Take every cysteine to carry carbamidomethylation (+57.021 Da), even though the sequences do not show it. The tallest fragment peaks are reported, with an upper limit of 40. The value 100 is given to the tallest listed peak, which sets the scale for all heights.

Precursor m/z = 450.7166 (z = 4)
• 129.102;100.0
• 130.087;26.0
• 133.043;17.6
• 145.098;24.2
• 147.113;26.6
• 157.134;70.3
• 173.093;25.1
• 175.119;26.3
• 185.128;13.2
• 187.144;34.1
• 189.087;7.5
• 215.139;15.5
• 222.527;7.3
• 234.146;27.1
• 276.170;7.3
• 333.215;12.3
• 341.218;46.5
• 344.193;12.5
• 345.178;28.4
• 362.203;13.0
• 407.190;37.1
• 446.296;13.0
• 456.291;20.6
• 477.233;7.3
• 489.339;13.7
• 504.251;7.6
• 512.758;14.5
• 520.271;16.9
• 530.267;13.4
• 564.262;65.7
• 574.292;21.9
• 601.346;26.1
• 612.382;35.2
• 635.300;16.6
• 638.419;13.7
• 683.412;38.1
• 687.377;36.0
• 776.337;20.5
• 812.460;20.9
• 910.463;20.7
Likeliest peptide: KYDLDFKNPDSDQSK
P(correct): 0.99
Other candidates: none
Elemental formula: C78H118N20O29; Calculated mass: 1798.8374 Da; Backbone bonds with an ion: 10 of 14; Species: Verticillium dahliae; Order not shown by the fragments: K1-D3, F6-K7, P9-D10
Annotation:
129.102 → y1-18
130.087 → y1-17
147.113 → y1
173.093 → y3-17(2+)
234.146 → y2
344.193 → y3-18
345.178 → y3-17
362.203 → y3
407.190 → b3
477.233 → y4
504.251 → b8-17(2+)
512.758 → b8(2+)
520.271 → b4
564.262 → y5
635.300 → b5
776.337 → y7
910.463 → b7

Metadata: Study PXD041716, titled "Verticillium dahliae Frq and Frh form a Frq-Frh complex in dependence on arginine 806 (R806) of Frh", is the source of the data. The sample material stems from Verticillium dahliae JR2. Experimental condition: strain: JR2; material: mycelium; medium: simulated xylem medium; time: 2 days; extract: GFP pull-down eluate. Peptides were produced with trypsin as the protease. Data were collected on Q Exactive HF. Multiply charged fragments may be listed at their singly charged m/z, since the data were charge-deconvoluted.